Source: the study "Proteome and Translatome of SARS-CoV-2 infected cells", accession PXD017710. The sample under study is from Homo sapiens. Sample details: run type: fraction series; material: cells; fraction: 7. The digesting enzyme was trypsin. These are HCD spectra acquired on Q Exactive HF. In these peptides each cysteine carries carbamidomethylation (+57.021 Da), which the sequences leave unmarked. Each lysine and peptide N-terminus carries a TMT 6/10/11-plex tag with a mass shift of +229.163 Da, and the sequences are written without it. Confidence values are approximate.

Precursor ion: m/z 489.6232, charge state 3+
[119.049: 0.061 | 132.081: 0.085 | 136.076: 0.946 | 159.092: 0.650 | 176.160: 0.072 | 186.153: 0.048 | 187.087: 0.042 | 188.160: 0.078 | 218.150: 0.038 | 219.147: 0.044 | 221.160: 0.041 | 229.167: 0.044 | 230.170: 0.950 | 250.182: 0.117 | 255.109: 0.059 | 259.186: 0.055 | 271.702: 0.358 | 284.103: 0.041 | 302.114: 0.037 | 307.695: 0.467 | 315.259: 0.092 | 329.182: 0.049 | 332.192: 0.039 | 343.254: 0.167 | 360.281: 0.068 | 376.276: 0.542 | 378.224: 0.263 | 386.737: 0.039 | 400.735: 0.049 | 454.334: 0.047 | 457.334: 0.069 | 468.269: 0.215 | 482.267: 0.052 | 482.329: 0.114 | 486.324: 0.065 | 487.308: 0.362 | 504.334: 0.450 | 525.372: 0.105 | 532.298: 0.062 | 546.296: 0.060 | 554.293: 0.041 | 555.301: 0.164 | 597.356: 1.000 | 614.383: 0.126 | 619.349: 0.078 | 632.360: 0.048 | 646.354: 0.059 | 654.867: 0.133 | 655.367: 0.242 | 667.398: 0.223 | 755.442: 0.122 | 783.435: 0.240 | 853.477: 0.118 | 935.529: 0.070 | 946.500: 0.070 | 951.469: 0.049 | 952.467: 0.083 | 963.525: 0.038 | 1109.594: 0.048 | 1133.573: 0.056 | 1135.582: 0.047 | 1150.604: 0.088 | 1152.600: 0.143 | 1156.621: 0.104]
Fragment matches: 376.276 [y1], 504.334 [y2], 667.398 [y3], 853.477 [y4], 343.254 [b1], 250.182 [b2^2+], 614.383 [b3], 307.695 [b3^2+], 400.735 [b4^2+], 963.525 [b5], 482.267 [b5^2+], 546.296 [b6^2+], 486.324 [y2-18], 487.308 [y2-17], 951.469 [y5-17], 554.293 [y6-17^2+], 482.329 [b2-17], 597.356 [b3-17], 783.435 [b4-17], 946.500 [b5-17], 315.259 [a1], 935.529 [a5], 302.114 [internal DW], 136.076 [immonium Y], 159.092 [immonium W], 230.170 [tag ion]
Proposed sequence: IRDWYQK, 0.99
Calculated mass: 1465.8447 Da
Mass error: +2.1 ppm
Share of listed intensity explained: 67%
Bonds covered: 6 of 6
Protein: Keratin, type I cytoskeletal 19 (KRT19, P08727)
Position in protein: 112-118
Species: Homo sapiens
Precursor neutral mass: 1465.848 Da
Order not shown by the fragments: none